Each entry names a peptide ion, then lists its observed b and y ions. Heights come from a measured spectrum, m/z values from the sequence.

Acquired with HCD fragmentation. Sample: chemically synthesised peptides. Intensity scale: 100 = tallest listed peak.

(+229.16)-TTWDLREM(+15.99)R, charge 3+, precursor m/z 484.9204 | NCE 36
175.119 8 y1
322.154 4 y2
331.218 8 b1
360.695 39 y5++
432.266 14 b2
501.782 6 b6++
566.303 4 b7++
618.345 8 b3
733.372 100 b4

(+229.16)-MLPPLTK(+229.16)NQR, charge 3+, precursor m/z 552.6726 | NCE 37
175.119 25 y1
303.178 2 y2
361.211 46 b1
387.743 1 y4++
417.220 4 y3
438.267 3 y5++
474.295 82 b2
543.335 17 y7++
571.348 5 b3
591.861 100 y8++
620.399 9 b7++
648.404 21 y9++
677.420 8 b8++
741.449 13 b9++
774.478 2 y4
781.484 6 b5
875.526 5 y5
988.610 3 y6
1085.663 16 y7
1182.716 19 y8

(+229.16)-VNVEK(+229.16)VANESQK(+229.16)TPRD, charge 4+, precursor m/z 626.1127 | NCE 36
329.239 67 b1
387.199 44 y3
443.282 56 b2
488.246 22 y4
514.829 100 b5++
530.801 67 y7++
542.350 33 b3
564.363 67 b6++
595.322 22 y8++
599.882 67 b7++
611.019 22 y12+++
652.344 11 y9++
656.903 56 b8++
671.393 44 b4
672.068 44 b12+++
687.862 22 y10++
705.751 22 b13+++
721.424 44 b9++
725.071 44 y15+++
738.102 33 b14+++
1087.103 22 y15++

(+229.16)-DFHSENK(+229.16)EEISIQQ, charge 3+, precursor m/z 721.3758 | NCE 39
147.076 41 y1
275.135 7 y2
315.166 39 b3++
345.197 100 b1
358.682 30 b4++
423.203 20 b5++
480.225 16 b6++
492.266 73 b2
602.343 9 y8++
629.324 40 b3
658.854 23 b7++
659.364 11 y9++
716.357 12 b4
723.375 45 b8++
723.885 24 y10++
787.896 88 b9++
844.438 20 b10++
845.399 12 b5
887.954 19 b11++
944.496 5 b12++
959.442 9 b6

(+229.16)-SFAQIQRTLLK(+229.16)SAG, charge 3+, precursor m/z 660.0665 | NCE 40
317.202 34 b1
464.271 39 b2
530.809 16 b7++
535.308 60 b3
537.845 6 y8++
581.333 7 b8++
591.366 43 y4
601.875 7 y9++
637.875 10 b9++
658.417 6 y10++
663.366 100 b4
694.417 9 b10++
704.450 35 y5
722.446 4 y11++
757.964 16 y12++
776.450 38 b5
817.534 26 y6
831.499 13 y13++
904.509 17 b6
918.582 25 y7
1074.683 3 y8
1161.658 7 b8
1202.742 4 y9
1387.826 8 b10

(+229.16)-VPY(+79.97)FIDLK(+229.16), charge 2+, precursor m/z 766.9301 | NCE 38
329.239 100 b1
376.276 28 y1
426.291 1 b2
489.360 49 y2
602.814 15 y7++
604.387 17 y3
669.321 1 b3
717.471 8 y4
816.389 2 b4
864.539 9 y5
929.474 2 b5
1044.500 7 b6
1157.584 1 b7
1204.622 42 y7

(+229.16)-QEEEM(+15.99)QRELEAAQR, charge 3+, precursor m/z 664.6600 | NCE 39
175.119 100 y1
303.178 11 y2
358.229 27 b1
374.215 16 y3
445.252 73 y4
486.765 8 y8++
487.271 43 b2
550.794 24 y9++
574.294 38 y5
588.779 5 b7++
616.314 57 b3
624.312 24 y10++
653.301 8 b8++
687.378 41 y6
688.833 5 y11++
709.843 5 b9++
745.357 62 b4
753.354 3 y12++
774.364 27 b10++
809.883 22 b11++
816.421 38 y7
817.876 3 y13++
845.401 19 b12++
892.392 8 b5
909.430 11 b13++

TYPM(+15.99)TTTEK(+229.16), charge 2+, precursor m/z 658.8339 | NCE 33
265.118 3 b2
376.276 10 y1
478.252 3 y6++
505.318 10 y2
526.778 100 y7++
606.366 14 y3
608.310 2 y8++
707.414 13 y4
808.461 26 y5
955.497 2 y6
1052.550 5 y7